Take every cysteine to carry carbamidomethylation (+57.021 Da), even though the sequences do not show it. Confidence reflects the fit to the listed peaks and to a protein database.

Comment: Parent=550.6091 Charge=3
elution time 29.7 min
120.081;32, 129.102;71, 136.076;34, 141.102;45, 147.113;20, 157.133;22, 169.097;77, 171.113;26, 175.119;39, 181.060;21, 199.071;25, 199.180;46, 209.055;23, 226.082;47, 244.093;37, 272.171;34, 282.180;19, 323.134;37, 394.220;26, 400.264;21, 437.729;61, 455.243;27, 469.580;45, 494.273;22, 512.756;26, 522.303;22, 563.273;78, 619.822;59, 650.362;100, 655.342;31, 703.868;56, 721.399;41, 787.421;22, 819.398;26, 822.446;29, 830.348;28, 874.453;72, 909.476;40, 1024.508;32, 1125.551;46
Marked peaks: y1 +R (175.119) | y2 +P (272.171) | y3 +K (400.264) | y5 +SY (650.362) | y6 +A (721.399) | y7 +T (822.446) | y8 +S (909.476) | y8++ (455.243) | y9 +D (1024.508) | y9++ (512.756) | y10 +T (1125.551) | y11++ +I (619.822) | y12++ +A (655.342) | y13++ +P (703.868) | y13+++ (469.580) | b2 +EN (244.093) | b2-H2O (226.082) | b3-H2O (323.134) | internal-PA-CO (141.102) | internal-PA (169.097) | internal-PAI (282.180) | imm(Y) (136.076)
Proposed peptides:
1. ENPAITDSTASYKPR [0.99]
Modified residues: none; Formula: C70H112N20O26; Error: -0.1 ppm; Explained intensity: 59%; Cleavages seen: 12 of 14; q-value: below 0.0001; Order not shown by the fragments: E1-N2, S11-Y12

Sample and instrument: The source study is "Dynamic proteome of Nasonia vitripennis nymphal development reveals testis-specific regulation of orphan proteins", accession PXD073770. The sample originates from Nasonia vitripennis. Cleaved with trypsin. Tandem mass spectra were obtained on Q Exactive HF.